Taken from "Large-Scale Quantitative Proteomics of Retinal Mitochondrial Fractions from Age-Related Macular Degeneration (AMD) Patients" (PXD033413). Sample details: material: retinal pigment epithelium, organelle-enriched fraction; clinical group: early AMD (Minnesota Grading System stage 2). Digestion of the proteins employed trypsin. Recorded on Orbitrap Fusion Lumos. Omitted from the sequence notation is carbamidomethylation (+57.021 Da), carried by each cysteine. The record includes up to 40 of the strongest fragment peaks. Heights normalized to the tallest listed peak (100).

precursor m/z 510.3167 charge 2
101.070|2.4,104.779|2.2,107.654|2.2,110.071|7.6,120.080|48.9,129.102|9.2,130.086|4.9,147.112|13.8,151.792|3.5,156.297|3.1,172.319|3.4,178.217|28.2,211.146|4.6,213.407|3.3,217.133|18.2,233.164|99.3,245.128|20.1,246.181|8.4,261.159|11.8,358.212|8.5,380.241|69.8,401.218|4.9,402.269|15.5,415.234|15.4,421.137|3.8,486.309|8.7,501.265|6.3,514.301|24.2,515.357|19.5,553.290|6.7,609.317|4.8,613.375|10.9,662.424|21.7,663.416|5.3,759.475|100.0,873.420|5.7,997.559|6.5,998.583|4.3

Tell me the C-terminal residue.
K (lysine).

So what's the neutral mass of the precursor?
1018.619 Da. Working: subtract the proton mass 1.00728 from the m/z, then multiply by 2.

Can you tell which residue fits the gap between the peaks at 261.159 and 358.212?
The match is proline (P): gap 97.053, residue mass 97.053.

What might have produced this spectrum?
FIPFIGVVK
Probability correct: 99%

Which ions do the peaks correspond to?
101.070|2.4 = unassigned,104.779|2.2 = unassigned,107.654|2.2 = unassigned,110.071|7.6 = unassigned,120.080|48.9 = imm(F),129.102|9.2 = y1-H2O,130.086|4.9 = y1-NH3,147.112|13.8 = y1,151.792|3.5 = unassigned,156.297|3.1 = unassigned,172.319|3.4 = unassigned,178.217|28.2 = unassigned,211.146|4.6 = internal IP,213.407|3.3 = unassigned,217.133|18.2 = internal PF-CO,233.164|99.3 = a2,245.128|20.1 = internal PF,246.181|8.4 = y2,261.159|11.8 = b2,358.212|8.5 = b3,380.241|69.8 = y7 2+,401.218|4.9 = unassigned,402.269|15.5 = y4,415.234|15.4 = internal PFIG,421.137|3.8 = unassigned,486.309|8.7 = unassigned,501.265|6.3 = unassigned,514.301|24.2 = internal PFIGV,515.357|19.5 = y5,553.290|6.7 = unassigned,609.317|4.8 = unassigned,613.375|10.9 = unassigned,662.424|21.7 = y6,663.416|5.3 = unassigned,759.475|100.0 = y7,873.420|5.7 = unassigned,997.559|6.5 = unassigned,998.583|4.3 = unassigned